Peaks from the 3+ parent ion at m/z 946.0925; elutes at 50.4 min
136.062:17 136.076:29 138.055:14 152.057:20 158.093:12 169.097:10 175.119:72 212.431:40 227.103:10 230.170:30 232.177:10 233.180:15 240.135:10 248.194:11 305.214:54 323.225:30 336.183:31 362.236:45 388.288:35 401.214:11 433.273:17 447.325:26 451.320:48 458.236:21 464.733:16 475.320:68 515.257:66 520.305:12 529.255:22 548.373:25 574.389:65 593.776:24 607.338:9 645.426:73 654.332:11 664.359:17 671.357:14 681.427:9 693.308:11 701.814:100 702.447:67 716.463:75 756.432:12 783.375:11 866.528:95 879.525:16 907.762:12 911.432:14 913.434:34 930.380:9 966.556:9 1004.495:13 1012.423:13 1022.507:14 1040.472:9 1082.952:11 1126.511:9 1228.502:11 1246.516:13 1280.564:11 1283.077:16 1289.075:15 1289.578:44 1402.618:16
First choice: [TMTpro]-GLVAAYSGES[Phospho]DSEEEQERGGPER, probability 0.65; else [TMTpro]-GLVAAYS[Phospho]GESDSEEEQERGGPER, probability 0.35
Too few site-determining ions to place the modification firmly.
Observed mass: 2835.256 Da
Annotated peaks (top candidate):
701.814	y12²⁺
716.463	b5
645.426	b4
175.119	y1
475.320	b2
515.257	y5
574.389	b3
305.214	intact tag
362.236	b1
913.434	precursor-H3PO4³⁺
336.183	y6²⁺
136.076	imm(Y)
447.325	a2
593.776	y10²⁺
529.255	y9²⁺
458.236	y4
464.733	y8²⁺
1402.618	y12
879.525	b6
911.432	y8-NH3
671.357	y6
158.093	y1-NH3
401.214	y3
1082.952	y20-H3PO4²⁺
654.332	y6-NH3
783.375	y7-NH3
227.103	internal-PE
930.380	y17-H3PO4²⁺
1040.472	y9-NH3
966.556	b7

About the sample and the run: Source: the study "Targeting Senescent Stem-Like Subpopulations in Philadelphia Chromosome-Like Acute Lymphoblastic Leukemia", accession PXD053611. Source organism: Mus musculus. Sample details: run type: fraction series; material: leukemia cells from xenograft; health: CRLF2-rearranged Ph-like B-cell acute lymphoblastic leukemia; treatment: ruxolitinib in vivo; extract: TiO2 phosphopeptide enrichment; mixed channels: ruxolitinib 0, 3, 7, 28, 56 days in two xenograft models; fraction: 18. Digested with trypsin. Fragmentation: HCD; instrument: Q Exactive HF.